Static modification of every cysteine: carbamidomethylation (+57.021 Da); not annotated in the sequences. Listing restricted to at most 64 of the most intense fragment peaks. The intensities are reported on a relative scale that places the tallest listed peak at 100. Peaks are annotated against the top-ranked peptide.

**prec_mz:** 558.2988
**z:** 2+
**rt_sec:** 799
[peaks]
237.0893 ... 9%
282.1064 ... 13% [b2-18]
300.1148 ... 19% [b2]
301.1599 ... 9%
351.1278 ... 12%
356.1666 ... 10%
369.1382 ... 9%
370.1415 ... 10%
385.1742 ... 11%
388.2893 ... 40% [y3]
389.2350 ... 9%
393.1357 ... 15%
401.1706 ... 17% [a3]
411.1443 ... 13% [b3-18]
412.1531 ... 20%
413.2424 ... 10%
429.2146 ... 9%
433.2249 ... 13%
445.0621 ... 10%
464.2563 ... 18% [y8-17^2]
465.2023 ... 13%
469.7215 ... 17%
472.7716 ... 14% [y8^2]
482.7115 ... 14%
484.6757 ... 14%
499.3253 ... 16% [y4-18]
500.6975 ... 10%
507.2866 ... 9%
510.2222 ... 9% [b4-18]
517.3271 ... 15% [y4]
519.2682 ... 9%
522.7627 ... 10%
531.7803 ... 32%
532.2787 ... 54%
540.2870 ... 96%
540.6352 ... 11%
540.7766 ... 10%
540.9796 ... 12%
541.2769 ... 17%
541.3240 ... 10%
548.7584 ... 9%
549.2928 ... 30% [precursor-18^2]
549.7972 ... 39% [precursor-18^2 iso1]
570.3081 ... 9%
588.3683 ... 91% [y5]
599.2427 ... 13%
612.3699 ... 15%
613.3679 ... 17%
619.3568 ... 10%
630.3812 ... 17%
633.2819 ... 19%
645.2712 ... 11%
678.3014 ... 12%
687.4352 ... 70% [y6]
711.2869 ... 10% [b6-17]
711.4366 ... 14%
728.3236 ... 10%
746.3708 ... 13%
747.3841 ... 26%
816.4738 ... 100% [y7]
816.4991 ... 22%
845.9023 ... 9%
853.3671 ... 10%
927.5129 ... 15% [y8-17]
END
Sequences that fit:
1. [Acetyl]-EQEVAELKK [more likely than not, 70%]
2. other [less likely, 30%]

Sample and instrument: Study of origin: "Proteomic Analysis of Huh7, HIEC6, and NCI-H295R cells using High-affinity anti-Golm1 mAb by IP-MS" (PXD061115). The sample was prepared from Homo sapiens. The sample: strain: HIEC-6; treatment: anti-Golm1 (GP73) antibody pull-down; extract: immunoprecipitation. Protease used: trypsin. Recorded on Bruker Daltonics timsTOF series.